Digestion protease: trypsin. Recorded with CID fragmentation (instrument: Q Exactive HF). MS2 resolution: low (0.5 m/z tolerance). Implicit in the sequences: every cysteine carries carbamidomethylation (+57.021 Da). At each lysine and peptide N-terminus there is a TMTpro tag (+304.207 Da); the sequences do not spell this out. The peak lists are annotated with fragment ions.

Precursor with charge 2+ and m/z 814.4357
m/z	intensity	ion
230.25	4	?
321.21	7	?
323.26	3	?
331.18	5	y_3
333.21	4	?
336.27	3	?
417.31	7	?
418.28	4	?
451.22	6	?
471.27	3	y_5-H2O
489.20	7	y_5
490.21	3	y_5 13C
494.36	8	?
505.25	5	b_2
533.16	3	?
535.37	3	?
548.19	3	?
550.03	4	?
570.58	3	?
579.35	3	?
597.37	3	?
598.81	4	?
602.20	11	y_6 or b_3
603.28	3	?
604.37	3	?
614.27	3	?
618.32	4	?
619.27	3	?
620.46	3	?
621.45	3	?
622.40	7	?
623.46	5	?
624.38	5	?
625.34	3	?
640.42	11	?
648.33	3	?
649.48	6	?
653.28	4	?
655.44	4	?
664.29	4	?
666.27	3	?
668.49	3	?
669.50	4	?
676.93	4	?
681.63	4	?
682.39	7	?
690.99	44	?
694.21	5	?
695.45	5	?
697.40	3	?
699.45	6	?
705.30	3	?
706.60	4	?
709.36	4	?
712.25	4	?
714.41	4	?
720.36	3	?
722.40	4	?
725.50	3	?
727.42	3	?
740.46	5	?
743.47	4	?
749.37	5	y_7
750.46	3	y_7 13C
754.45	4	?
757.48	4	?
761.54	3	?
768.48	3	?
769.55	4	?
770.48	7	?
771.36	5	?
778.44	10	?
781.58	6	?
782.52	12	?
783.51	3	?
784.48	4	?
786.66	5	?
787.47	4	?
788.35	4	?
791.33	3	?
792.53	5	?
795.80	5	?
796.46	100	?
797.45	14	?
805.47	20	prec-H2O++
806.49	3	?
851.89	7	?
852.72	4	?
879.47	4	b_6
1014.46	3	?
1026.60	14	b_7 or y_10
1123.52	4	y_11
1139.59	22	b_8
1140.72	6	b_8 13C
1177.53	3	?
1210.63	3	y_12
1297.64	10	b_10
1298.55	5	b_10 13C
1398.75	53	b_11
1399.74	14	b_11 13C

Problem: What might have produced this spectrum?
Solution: LSPGGYFIGTTPN 99%

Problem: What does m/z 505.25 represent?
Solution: The m/z 505.25 peak is b_2, meaning the first 2 residues (LS), charge 1+.